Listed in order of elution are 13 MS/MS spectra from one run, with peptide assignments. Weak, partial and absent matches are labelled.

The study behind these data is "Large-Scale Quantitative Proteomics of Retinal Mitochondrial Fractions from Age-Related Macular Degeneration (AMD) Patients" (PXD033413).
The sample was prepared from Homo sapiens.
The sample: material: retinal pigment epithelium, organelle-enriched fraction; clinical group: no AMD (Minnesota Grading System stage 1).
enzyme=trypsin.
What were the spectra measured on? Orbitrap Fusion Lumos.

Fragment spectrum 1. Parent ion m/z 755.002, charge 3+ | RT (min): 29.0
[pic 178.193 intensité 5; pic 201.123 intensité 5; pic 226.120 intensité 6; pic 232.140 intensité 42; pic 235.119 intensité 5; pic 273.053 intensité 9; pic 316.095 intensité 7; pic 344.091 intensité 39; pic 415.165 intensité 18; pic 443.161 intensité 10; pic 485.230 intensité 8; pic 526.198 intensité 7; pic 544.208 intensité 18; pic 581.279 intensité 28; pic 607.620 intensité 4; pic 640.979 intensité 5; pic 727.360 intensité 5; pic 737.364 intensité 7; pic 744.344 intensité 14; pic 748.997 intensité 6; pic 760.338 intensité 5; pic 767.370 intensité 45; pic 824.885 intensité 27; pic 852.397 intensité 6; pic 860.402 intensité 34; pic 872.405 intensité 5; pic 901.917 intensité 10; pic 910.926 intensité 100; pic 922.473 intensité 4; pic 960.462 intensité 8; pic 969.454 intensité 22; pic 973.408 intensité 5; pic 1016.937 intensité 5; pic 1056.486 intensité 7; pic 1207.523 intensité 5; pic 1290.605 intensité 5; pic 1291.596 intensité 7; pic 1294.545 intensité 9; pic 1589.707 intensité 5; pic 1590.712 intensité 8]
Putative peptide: C(pyrocam)EAVTADSRPHSPQYPHDGR (moderate)
Precursor neutral mass: 2261.984 Da
Fragment assignments:
[pic 178.193 intensité 5 none; pic 201.123 intensité 5 internal VT; pic 226.120 intensité 6 internal PQ; pic 232.140 intensité 42 y2; pic 235.119 intensité 5 internal PH; pic 273.053 intensité 9 b2; pic 316.095 intensité 7 a3; pic 344.091 intensité 39 b3; pic 415.165 intensité 18 a4; pic 443.161 intensité 10 b4; pic 485.230 intensité 8 y8 2+; pic 526.198 intensité 7 b5-H2O; pic 544.208 intensité 18 b5; pic 581.279 intensité 28 y5; pic 607.620 intensité 4 none; pic 640.979 intensité 5 none; pic 727.360 intensité 5 none; pic 737.364 intensité 7 none; pic 744.344 intensité 14 y6; pic 748.997 intensité 6 parent-H2O 3+; pic 760.338 intensité 5 b14 2+; pic 767.370 intensité 45 y13 2+; pic 824.885 intensité 27 y14 2+; pic 852.397 intensité 6 none; pic 860.402 intensité 34 y15 2+; pic 872.405 intensité 5 y7; pic 901.917 intensité 10 y16-H2O 2+; pic 910.926 intensité 100 y16 2+; pic 922.473 intensité 4 none; pic 960.462 intensité 8 y17 2+; pic 969.454 intensité 22 y8; pic 973.408 intensité 5 b9; pic 1016.937 intensité 5 none; pic 1056.486 intensité 7 y9; pic 1207.523 intensité 5 b11; pic 1290.605 intensité 5 y11; pic 1291.596 intensité 7 none; pic 1294.545 intensité 9 b12; pic 1589.707 intensité 5 none; pic 1590.712 intensité 8 none]

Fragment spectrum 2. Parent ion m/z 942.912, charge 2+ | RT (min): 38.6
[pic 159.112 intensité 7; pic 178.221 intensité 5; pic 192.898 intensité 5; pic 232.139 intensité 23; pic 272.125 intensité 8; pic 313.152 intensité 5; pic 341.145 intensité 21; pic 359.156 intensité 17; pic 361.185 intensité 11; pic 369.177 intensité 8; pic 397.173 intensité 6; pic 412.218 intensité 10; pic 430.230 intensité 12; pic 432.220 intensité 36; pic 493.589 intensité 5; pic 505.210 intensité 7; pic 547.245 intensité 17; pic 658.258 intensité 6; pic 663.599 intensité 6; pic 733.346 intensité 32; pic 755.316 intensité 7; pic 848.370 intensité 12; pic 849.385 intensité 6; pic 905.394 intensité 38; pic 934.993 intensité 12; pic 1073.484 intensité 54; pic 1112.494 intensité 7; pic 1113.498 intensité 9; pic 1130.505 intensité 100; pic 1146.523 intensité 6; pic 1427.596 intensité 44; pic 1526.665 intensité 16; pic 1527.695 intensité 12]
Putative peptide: VGDSVD(-h2o)AEGPAGDSVDAEGR (moderate) / VGDSVDAE(-h2o)GPAGDSVDAEGR (very weak)
Too few site-determining ions to place the modification firmly.
Precursor neutral mass: 1883.809 Da
Fragment assignments (top candidate):
[pic 159.112 intensité 7 none; pic 178.221 intensité 5 none; pic 192.898 intensité 5 none; pic 232.139 intensité 23 y2; pic 272.125 intensité 8 b3; pic 313.152 intensité 5 none; pic 341.145 intensité 21 b4-H2O; pic 359.156 intensité 17 b4; pic 361.185 intensité 11 y3; pic 369.177 intensité 8 none; pic 397.173 intensité 6 internal VD(-h2o)AE; pic 412.218 intensité 10 none; pic 430.230 intensité 12 none; pic 432.220 intensité 36 y4; pic 493.589 intensité 5 none; pic 505.210 intensité 7 none; pic 547.245 intensité 17 y5; pic 658.258 intensité 6 none; pic 663.599 intensité 6 none; pic 733.346 intensité 32 y7; pic 755.316 intensité 7 b8; pic 848.370 intensité 12 y8; pic 849.385 intensité 6 none; pic 905.394 intensité 38 y9; pic 934.993 intensité 12 none; pic 1073.484 intensité 54 y11; pic 1112.494 intensité 7 y12-H2O; pic 1113.498 intensité 9 y12-H2O isotope; pic 1130.505 intensité 100 y12; pic 1146.523 intensité 6 none; pic 1427.596 intensité 44 y15; pic 1526.665 intensité 16 y16; pic 1527.695 intensité 12 none]

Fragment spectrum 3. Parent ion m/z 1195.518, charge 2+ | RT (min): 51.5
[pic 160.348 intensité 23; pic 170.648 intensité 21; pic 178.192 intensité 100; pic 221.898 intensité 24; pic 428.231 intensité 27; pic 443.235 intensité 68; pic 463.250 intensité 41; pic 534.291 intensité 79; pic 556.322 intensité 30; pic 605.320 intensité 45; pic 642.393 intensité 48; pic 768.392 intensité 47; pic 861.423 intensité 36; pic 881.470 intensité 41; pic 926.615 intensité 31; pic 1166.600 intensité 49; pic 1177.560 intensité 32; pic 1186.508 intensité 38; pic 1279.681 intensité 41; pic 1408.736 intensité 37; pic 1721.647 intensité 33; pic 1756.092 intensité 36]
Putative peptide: DDSC(cam)SGDSSAQLSSGEHLLGPNR selected as M+1 (weak)
Precursor neutral mass: 2389.021 Da (M+1 peak)
Fragment assignments:
[pic 160.348 intensité 23 none; pic 170.648 intensité 21 none; pic 178.192 intensité 100 none; pic 221.898 intensité 24 none; pic 428.231 intensité 27 none; pic 443.235 intensité 68 y4; pic 463.250 intensité 41 none; pic 534.291 intensité 79 none; pic 556.322 intensité 30 y5; pic 605.320 intensité 45 none; pic 642.393 intensité 48 none; pic 768.392 intensité 47 none; pic 861.423 intensité 36 none; pic 881.470 intensité 41 none; pic 926.615 intensité 31 none; pic 1166.600 intensité 49 y11; pic 1177.560 intensité 32 none; pic 1186.508 intensité 38 parent-NH3 2+; pic 1279.681 intensité 41 y12; pic 1408.736 intensité 37 none; pic 1721.647 intensité 33 none; pic 1756.092 intensité 36 none]

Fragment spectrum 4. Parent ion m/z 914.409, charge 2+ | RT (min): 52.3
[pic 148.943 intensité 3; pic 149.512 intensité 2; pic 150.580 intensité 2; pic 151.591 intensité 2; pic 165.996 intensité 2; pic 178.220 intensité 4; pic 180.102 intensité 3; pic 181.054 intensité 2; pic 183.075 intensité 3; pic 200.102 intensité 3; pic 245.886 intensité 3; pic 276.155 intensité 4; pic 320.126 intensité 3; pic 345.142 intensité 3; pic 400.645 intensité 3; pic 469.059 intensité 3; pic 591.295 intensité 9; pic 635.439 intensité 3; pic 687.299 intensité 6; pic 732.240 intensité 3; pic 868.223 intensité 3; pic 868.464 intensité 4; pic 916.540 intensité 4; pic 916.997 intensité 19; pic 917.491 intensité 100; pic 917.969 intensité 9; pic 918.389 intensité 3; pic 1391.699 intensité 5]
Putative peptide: no peptide assigned
Precursor neutral mass: 1826.803 Da

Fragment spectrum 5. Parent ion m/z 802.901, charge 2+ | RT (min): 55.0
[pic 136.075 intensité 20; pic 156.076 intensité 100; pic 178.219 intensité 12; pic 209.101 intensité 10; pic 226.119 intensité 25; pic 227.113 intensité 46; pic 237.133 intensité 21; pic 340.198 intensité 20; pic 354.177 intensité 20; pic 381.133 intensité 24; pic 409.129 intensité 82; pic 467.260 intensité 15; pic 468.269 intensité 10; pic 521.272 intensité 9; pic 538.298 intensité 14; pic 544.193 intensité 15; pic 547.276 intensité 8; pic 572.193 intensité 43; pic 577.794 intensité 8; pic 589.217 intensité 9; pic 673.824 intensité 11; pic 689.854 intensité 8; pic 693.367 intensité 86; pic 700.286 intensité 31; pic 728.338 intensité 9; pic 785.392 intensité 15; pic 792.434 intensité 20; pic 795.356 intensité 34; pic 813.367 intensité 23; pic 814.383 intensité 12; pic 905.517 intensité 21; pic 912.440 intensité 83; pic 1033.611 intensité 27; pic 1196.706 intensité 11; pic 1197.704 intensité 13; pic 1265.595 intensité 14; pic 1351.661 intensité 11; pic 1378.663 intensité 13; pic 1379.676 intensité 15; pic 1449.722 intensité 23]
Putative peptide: C(pyrocam)GAHYKLVPQQLAH (moderate)
Precursor neutral mass: 1603.787 Da
Fragment assignments:
[pic 136.075 intensité 20 Imm-Y; pic 156.076 intensité 100 y1; pic 178.219 intensité 12 none; pic 209.101 intensité 10 y2-H2O; pic 226.119 intensité 25 internal PQ; pic 227.113 intensité 46 y2; pic 237.133 intensité 21 none; pic 340.198 intensité 20 y3; pic 354.177 intensité 20 internal PQQ; pic 381.133 intensité 24 a4; pic 409.129 intensité 82 b4; pic 467.260 intensité 15 internal PQQL; pic 468.269 intensité 10 none; pic 521.272 intensité 9 none; pic 538.298 intensité 14 internal PQQLA; pic 544.193 intensité 15 a5; pic 547.276 intensité 8 none; pic 572.193 intensité 43 b5; pic 577.794 intensité 8 none; pic 589.217 intensité 9 none; pic 673.824 intensité 11 none; pic 689.854 intensité 8 b12 2+; pic 693.367 intensité 86 y6; pic 700.286 intensité 31 b6; pic 728.338 intensité 9 none; pic 785.392 intensité 15 none; pic 792.434 intensité 20 y7; pic 795.356 intensité 34 b7-H2O; pic 813.367 intensité 23 b7; pic 814.383 intensité 12 none; pic 905.517 intensité 21 y8; pic 912.440 intensité 83 b8; pic 1033.611 intensité 27 y9; pic 1196.706 intensité 11 none; pic 1197.704 intensité 13 none; pic 1265.595 intensité 14 b11; pic 1351.661 intensité 11 none; pic 1378.663 intensité 13 none; pic 1379.676 intensité 15 none; pic 1449.722 intensité 23 b13]

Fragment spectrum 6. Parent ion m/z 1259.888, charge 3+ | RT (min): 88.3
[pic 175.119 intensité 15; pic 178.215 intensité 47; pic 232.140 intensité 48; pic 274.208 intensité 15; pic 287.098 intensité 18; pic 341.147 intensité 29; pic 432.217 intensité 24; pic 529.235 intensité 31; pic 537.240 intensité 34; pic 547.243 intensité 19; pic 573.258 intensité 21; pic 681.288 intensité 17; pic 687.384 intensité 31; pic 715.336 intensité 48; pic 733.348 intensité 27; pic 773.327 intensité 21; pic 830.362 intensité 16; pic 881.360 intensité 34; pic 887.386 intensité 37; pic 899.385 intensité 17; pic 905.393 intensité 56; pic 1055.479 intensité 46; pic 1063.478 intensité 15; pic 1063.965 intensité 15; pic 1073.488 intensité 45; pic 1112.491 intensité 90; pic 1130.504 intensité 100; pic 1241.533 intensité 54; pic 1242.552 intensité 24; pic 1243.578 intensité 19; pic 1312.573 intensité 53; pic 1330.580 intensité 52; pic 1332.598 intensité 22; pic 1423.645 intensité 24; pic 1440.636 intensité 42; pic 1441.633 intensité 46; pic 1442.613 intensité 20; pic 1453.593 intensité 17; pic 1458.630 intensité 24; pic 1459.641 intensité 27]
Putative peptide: no peptide assigned
Precursor neutral mass: 3776.642 Da

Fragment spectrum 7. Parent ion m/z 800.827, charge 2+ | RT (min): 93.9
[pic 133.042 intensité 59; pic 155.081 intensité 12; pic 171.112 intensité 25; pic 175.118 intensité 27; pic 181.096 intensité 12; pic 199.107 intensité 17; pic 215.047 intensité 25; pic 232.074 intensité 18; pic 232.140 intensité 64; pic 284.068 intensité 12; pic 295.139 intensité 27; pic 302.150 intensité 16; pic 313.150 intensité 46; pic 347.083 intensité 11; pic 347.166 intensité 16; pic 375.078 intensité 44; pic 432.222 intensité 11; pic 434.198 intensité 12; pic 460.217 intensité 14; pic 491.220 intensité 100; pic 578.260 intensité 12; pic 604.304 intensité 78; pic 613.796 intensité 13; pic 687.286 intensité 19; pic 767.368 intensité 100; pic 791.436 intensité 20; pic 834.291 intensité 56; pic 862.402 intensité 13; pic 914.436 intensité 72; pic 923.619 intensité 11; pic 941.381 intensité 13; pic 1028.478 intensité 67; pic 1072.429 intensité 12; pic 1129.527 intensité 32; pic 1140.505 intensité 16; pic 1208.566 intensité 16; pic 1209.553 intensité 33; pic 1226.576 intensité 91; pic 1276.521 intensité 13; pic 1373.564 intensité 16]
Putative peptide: C(pyrocam)AC(cam)PTNFYLGSDGR (moderate)
Precursor neutral mass: 1599.639 Da
Fragment assignments:
[pic 133.042 intensité 59 Imm-C(cam); pic 155.081 intensité 12 none; pic 171.112 intensité 25 internal LG; pic 175.118 intensité 27 y1; pic 181.096 intensité 12 internal PT-H2O; pic 199.107 intensité 17 internal PT; pic 215.047 intensité 25 b2; pic 232.074 intensité 18 internal AC(cam); pic 232.140 intensité 64 y2; pic 284.068 intensité 12 none; pic 295.139 intensité 27 internal PTN-H2O; pic 302.150 intensité 16 none; pic 313.150 intensité 46 internal PTN; pic 347.083 intensité 11 a3; pic 347.166 intensité 16 y3; pic 375.078 intensité 44 b3; pic 432.222 intensité 11 none; pic 434.198 intensité 12 y4; pic 460.217 intensité 14 internal PTNF; pic 491.220 intensité 100 y5; pic 578.260 intensité 12 none; pic 604.304 intensité 78 y6; pic 613.796 intensité 13 y11 2+; pic 687.286 intensité 19 none; pic 767.368 intensité 100 y7; pic 791.436 intensité 20 none; pic 834.291 intensité 56 b7; pic 862.402 intensité 13 none; pic 914.436 intensité 72 y8; pic 923.619 intensité 11 none; pic 941.381 intensité 13 none; pic 1028.478 intensité 67 y9; pic 1072.429 intensité 12 none; pic 1129.527 intensité 32 y10; pic 1140.505 intensité 16 none; pic 1208.566 intensité 16 y11-H2O; pic 1209.553 intensité 33 y11-NH3; pic 1226.576 intensité 91 y11; pic 1276.521 intensité 13 none; pic 1373.564 intensité 16 none]

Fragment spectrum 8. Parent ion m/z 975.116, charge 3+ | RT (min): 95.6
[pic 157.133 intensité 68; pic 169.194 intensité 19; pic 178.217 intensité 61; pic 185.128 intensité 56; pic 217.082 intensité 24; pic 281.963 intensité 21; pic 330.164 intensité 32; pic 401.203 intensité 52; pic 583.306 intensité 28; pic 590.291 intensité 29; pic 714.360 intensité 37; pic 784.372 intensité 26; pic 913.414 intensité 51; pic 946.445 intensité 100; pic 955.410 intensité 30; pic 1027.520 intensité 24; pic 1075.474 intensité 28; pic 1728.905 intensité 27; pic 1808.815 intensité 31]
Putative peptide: AITDLSLQ(deam)ETSADEMTFREGHQWEK (weak)
Precursor neutral mass: 2922.326 Da
Fragment assignments:
[pic 157.133 intensité 68 a2; pic 169.194 intensité 19 none; pic 178.217 intensité 61 none; pic 185.128 intensité 56 b2; pic 217.082 intensité 24 internal TD; pic 281.963 intensité 21 none; pic 330.164 intensité 32 internal ITD; pic 401.203 intensité 52 b4; pic 583.306 intensité 28 b6-H2O; pic 590.291 intensité 29 y4; pic 714.360 intensité 37 none; pic 784.372 intensité 26 y6; pic 913.414 intensité 51 y7; pic 946.445 intensité 100 none; pic 955.410 intensité 30 none; pic 1027.520 intensité 24 none; pic 1075.474 intensité 28 none; pic 1728.905 intensité 27 none; pic 1808.815 intensité 31 none]

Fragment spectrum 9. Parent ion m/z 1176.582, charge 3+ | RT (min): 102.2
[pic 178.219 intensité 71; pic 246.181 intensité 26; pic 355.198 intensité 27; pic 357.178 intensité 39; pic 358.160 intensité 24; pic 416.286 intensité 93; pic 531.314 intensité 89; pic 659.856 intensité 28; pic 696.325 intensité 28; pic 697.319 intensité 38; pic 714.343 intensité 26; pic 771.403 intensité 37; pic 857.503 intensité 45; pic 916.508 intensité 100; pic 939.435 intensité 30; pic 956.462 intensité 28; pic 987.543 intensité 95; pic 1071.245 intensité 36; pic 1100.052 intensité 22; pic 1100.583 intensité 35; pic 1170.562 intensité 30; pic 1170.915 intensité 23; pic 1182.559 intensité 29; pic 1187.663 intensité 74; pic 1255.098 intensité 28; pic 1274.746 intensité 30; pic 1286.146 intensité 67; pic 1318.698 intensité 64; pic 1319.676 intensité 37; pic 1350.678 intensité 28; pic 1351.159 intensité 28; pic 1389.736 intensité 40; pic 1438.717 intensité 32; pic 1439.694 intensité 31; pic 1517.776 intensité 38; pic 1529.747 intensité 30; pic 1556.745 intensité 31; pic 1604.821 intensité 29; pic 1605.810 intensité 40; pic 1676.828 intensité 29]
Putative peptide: EVELNELEPEKQPMNAASGAAMSLAGAEKN(deam)GLVK selected as M+1 (strong)
Elemental formula: C149H248N40O54S2
Theoretical neutral mass: 3525.7331 Da
Backbone bonds with an ion: 16 of 33
Precursor neutral mass: 3526.724 Da (M+1 peak)
Fragment assignments:
[pic 178.219 intensité 71 none; pic 246.181 intensité 26 y2; pic 355.198 intensité 27 internal PEK; pic 357.178 intensité 39 internal ELN; pic 358.160 intensité 24 b3; pic 416.286 intensité 93 y4; pic 531.314 intensité 89 y5; pic 659.856 intensité 28 y13 2+; pic 696.325 intensité 28 b6-H2O; pic 697.319 intensité 38 none; pic 714.343 intensité 26 b6; pic 771.403 intensité 37 none; pic 857.503 intensité 45 none; pic 916.508 intensité 100 y9; pic 939.435 intensité 30 b8-NH3; pic 956.462 intensité 28 b8; pic 987.543 intensité 95 y10; pic 1071.245 intensité 36 none; pic 1100.052 intensité 22 y23-H2O 2+; pic 1100.583 intensité 35 none; pic 1170.562 intensité 30 b22 2+; pic 1170.915 intensité 23 none; pic 1182.559 intensité 29 b10; pic 1187.663 intensité 74 y12; pic 1255.098 intensité 28 none; pic 1274.746 intensité 30 none; pic 1286.146 intensité 67 y26 2+; pic 1318.698 intensité 64 y13; pic 1319.676 intensité 37 none; pic 1350.678 intensité 28 y27 2+; pic 1351.159 intensité 28 none; pic 1389.736 intensité 40 y14; pic 1438.717 intensité 32 b12; pic 1439.694 intensité 31 none; pic 1517.776 intensité 38 y16; pic 1529.747 intensité 30 none; pic 1556.745 intensité 31 none; pic 1604.821 intensité 29 y17; pic 1605.810 intensité 40 none; pic 1676.828 intensité 29 none]

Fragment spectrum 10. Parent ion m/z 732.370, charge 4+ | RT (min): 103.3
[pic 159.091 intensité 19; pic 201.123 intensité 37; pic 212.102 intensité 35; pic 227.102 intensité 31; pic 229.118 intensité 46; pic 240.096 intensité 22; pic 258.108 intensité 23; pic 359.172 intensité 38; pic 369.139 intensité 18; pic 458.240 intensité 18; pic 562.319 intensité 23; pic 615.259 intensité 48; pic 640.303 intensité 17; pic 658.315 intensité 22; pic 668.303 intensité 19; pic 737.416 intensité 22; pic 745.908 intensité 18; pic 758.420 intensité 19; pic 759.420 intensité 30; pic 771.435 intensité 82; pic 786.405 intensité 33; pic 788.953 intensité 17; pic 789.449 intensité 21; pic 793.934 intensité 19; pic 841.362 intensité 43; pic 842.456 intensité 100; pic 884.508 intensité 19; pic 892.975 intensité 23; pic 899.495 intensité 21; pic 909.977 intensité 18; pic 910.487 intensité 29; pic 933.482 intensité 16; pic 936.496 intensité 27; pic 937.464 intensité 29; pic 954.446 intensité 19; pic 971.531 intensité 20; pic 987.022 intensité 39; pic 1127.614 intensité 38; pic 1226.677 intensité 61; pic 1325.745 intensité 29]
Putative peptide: VEEQEPELTSTPNFVVEVIKND(-h2o)DGKK (weak) / VEEQEPELTSTPNFVVEVIKNDD(-h2o)GKK (weak)
Too few site-determining ions to place the modification firmly.
Precursor neutral mass: 2925.451 Da
Fragment assignments (top candidate):
[pic 159.091 intensité 19 none; pic 201.123 intensité 37 a2; pic 212.102 intensité 35 internal PN; pic 227.102 intensité 31 internal EP; pic 229.118 intensité 46 b2; pic 240.096 intensité 22 internal EQ-H2O; pic 258.108 intensité 23 internal EQ; pic 359.172 intensité 38 internal PNF; pic 369.139 intensité 18 none; pic 458.240 intensité 18 internal PNFV; pic 562.319 intensité 23 none; pic 615.259 intensité 48 b5; pic 640.303 intensité 17 y6-H2O; pic 658.315 intensité 22 y6; pic 668.303 intensité 19 none; pic 737.416 intensité 22 none; pic 745.908 intensité 18 none; pic 758.420 intensité 19 none; pic 759.420 intensité 30 none; pic 771.435 intensité 82 none; pic 786.405 intensité 33 y7; pic 788.953 intensité 17 none; pic 789.449 intensité 21 none; pic 793.934 intensité 19 y14 2+; pic 841.362 intensité 43 b7; pic 842.456 intensité 100 y15 2+; pic 884.508 intensité 19 none; pic 892.975 intensité 23 y16 2+; pic 899.495 intensité 21 y8; pic 909.977 intensité 18 none; pic 910.487 intensité 29 none; pic 933.482 intensité 16 none; pic 936.496 intensité 27 y17 2+; pic 937.464 intensité 29 none; pic 954.446 intensité 19 b8; pic 971.531 intensité 20 none; pic 987.022 intensité 39 y18 2+; pic 1127.614 intensité 38 y10; pic 1226.677 intensité 61 y11; pic 1325.745 intensité 29 y12]

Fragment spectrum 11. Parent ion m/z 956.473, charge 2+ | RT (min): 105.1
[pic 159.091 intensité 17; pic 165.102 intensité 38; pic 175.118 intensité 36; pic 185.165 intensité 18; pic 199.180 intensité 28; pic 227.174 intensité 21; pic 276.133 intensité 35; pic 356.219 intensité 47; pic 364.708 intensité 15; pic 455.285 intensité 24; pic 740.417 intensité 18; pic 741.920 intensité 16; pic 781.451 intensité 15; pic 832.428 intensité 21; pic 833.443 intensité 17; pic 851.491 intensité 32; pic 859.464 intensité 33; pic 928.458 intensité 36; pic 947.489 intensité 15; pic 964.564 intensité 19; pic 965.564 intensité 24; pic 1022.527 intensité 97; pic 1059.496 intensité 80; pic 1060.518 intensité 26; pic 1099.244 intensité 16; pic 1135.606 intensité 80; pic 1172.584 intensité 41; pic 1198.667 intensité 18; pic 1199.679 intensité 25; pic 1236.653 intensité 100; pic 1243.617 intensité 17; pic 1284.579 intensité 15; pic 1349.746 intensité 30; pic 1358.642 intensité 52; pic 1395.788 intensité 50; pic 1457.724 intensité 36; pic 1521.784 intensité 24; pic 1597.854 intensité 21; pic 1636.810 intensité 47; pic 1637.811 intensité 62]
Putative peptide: FQDGDLTLYQS(fo)NTILR (moderate) / FQDGDLTLYQSNT(fo)ILR (very weak)
Too few site-determining ions to place the modification firmly.
Precursor neutral mass: 1910.931 Da
Fragment assignments (top candidate):
[pic 159.091 intensité 17 none; pic 165.102 intensité 38 none; pic 175.118 intensité 36 y1; pic 185.165 intensité 18 none; pic 199.180 intensité 28 none; pic 227.174 intensité 21 none; pic 276.133 intensité 35 b2; pic 356.219 intensité 47 none; pic 364.708 intensité 15 none; pic 455.285 intensité 24 none; pic 740.417 intensité 18 none; pic 741.920 intensité 16 none; pic 781.451 intensité 15 none; pic 832.428 intensité 21 none; pic 833.443 intensité 17 none; pic 851.491 intensité 32 none; pic 859.464 intensité 33 y7; pic 928.458 intensité 36 none; pic 947.489 intensité 15 none; pic 964.564 intensité 19 none; pic 965.564 intensité 24 none; pic 1022.527 intensité 97 y8; pic 1059.496 intensité 80 none; pic 1060.518 intensité 26 none; pic 1099.244 intensité 16 none; pic 1135.606 intensité 80 y9; pic 1172.584 intensité 41 none; pic 1198.667 intensité 18 none; pic 1199.679 intensité 25 none; pic 1236.653 intensité 100 y10; pic 1243.617 intensité 17 none; pic 1284.579 intensité 15 none; pic 1349.746 intensité 30 y11; pic 1358.642 intensité 52 none; pic 1395.788 intensité 50 none; pic 1457.724 intensité 36 none; pic 1521.784 intensité 24 y13; pic 1597.854 intensité 21 none; pic 1636.810 intensité 47 y14; pic 1637.811 intensité 62 y14 isotope]

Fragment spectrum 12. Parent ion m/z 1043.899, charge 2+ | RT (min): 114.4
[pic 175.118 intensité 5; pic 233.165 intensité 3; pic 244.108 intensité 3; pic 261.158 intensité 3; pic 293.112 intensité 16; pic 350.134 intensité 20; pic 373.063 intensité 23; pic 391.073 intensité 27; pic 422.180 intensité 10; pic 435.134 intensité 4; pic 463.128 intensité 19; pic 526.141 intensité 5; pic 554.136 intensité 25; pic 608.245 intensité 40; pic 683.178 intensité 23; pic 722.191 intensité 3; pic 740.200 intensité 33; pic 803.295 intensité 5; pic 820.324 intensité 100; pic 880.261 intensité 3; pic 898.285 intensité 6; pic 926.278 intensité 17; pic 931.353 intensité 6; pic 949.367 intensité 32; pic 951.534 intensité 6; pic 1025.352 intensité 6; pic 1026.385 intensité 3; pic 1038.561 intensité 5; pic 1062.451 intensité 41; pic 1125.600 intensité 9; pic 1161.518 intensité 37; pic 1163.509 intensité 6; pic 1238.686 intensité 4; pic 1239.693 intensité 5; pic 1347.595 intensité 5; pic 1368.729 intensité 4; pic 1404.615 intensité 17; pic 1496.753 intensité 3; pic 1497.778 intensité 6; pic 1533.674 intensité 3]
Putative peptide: C(pyrocam)SC(cam)YEGWVLEPDGESC(cam)R (moderate)
Precursor neutral mass: 2085.783 Da
Fragment assignments:
[pic 175.118 intensité 5 y1; pic 233.165 intensité 3 none; pic 244.108 intensité 3 internal GW; pic 261.158 intensité 3 none; pic 293.112 intensité 16 internal YE; pic 350.134 intensité 20 internal YEG; pic 373.063 intensité 23 b3-H2O; pic 391.073 intensité 27 b3; pic 422.180 intensité 10 y3; pic 435.134 intensité 4 none; pic 463.128 intensité 19 none; pic 526.141 intensité 5 a4; pic 554.136 intensité 25 b4; pic 608.245 intensité 40 y5; pic 683.178 intensité 23 b5; pic 722.191 intensité 3 b6-H2O; pic 740.200 intensité 33 b6; pic 803.295 intensité 5 y7-NH3; pic 820.324 intensité 100 y7; pic 880.261 intensité 3 none; pic 898.285 intensité 6 a7; pic 926.278 intensité 17 b7; pic 931.353 intensité 6 y8-H2O; pic 949.367 intensité 32 y8; pic 951.534 intensité 6 none; pic 1025.352 intensité 6 b8; pic 1026.385 intensité 3 none; pic 1038.561 intensité 5 none; pic 1062.451 intensité 41 y9; pic 1125.600 intensité 9 none; pic 1161.518 intensité 37 y10; pic 1163.509 intensité 6 none; pic 1238.686 intensité 4 none; pic 1239.693 intensité 5 none; pic 1347.595 intensité 5 y11; pic 1368.729 intensité 4 none; pic 1404.615 intensité 17 y12; pic 1496.753 intensité 3 none; pic 1497.778 intensité 6 none; pic 1533.674 intensité 3 y13]

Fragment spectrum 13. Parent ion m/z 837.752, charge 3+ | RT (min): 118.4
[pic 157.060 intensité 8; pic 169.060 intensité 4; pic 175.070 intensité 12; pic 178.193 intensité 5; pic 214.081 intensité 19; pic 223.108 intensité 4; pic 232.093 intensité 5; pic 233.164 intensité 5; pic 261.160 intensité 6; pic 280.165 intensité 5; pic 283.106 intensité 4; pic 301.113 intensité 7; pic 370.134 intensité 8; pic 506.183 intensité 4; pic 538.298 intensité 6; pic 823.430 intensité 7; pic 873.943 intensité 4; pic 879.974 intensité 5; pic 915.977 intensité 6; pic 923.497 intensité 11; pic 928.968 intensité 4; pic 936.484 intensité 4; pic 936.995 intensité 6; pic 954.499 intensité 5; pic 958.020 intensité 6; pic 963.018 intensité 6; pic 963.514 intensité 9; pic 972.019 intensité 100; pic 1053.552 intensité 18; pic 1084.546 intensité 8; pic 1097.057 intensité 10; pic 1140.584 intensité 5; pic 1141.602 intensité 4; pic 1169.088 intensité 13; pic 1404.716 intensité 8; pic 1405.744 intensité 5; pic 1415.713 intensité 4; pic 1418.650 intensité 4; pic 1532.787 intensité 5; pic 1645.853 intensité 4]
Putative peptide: YEIM(ox)LSLQN(-nh3)ILNGLGAAAAPC(cam)HR (very weak) / YEIM(ox)LSLQNILN(-nh3)GLGAAAAPC(cam)HR (very weak) / YEIM(ox)LSLQ(-nh3)NILNGLGAAAAPC(cam)HR (very weak)
Too few site-determining ions to place the modification firmly.
Precursor neutral mass: 2510.234 Da
Fragment assignments (top candidate):
[pic 157.060 intensité 8 none; pic 169.060 intensité 4 none; pic 175.070 intensité 12 none; pic 178.193 intensité 5 none; pic 214.081 intensité 19 none; pic 223.108 intensité 4 none; pic 232.093 intensité 5 none; pic 233.164 intensité 5 none; pic 261.160 intensité 6 none; pic 280.165 intensité 5 none; pic 283.106 intensité 4 none; pic 301.113 intensité 7 none; pic 370.134 intensité 8 none; pic 506.183 intensité 4 none; pic 538.298 intensité 6 none; pic 823.430 intensité 7 y16 2+; pic 873.943 intensité 4 none; pic 879.974 intensité 5 y17 2+; pic 915.977 intensité 6 none; pic 923.497 intensité 11 y18 2+; pic 928.968 intensité 4 none; pic 936.484 intensité 4 none; pic 936.995 intensité 6 none; pic 954.499 intensité 5 none; pic 958.020 intensité 6 none; pic 963.018 intensité 6 none; pic 963.514 intensité 9 none; pic 972.019 intensité 100 none; pic 1053.552 intensité 18 y20 2+; pic 1084.546 intensité 8 none; pic 1097.057 intensité 10 none; pic 1140.584 intensité 5 none; pic 1141.602 intensité 4 none; pic 1169.088 intensité 13 b22 2+; pic 1404.716 intensité 8 none; pic 1405.744 intensité 5 none; pic 1415.713 intensité 4 none; pic 1418.650 intensité 4 none; pic 1532.787 intensité 5 none; pic 1645.853 intensité 4 y16]